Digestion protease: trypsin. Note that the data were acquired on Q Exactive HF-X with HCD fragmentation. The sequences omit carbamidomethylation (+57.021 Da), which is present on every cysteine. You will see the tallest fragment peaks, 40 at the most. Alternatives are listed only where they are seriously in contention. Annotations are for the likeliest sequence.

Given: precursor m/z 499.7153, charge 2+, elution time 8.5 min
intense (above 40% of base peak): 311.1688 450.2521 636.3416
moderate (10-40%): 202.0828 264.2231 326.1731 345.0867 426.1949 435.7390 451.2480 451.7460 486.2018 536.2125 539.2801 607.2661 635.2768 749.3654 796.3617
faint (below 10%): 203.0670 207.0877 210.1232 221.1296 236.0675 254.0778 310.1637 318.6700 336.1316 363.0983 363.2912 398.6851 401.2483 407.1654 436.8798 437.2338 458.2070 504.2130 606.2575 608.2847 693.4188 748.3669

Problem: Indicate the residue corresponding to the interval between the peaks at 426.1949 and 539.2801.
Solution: That is a gap of 113.0852, so it matches leucine or isoleucine (L/I) (residue mass 113.0841).

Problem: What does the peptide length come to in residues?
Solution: 8 residues long.

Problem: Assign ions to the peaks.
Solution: 203.07 [b2], 311.17 [y2], 318.67 [y5++], 326.17 [internal PLD], 345.09 [b3-H2O], 363.10 [b3], 398.69 [y6++], 426.19 [y3], 458.21 [internal SCPL], 486.20 [internal CPLD], 539.28 [y4], 636.34 [y5], 796.36 [y6]

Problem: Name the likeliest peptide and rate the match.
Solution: {"DSCPLDCK(+4.03)": "very high"}

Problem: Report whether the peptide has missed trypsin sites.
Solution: Missed cleavages: none.

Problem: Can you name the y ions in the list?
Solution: y2, y3, y4, y5 and y6.

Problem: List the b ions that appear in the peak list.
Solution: b2 and b3.

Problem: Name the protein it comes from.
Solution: Serine/arginine-rich splicing factor 3 (SRSF3, P84103), residues 4 to 11.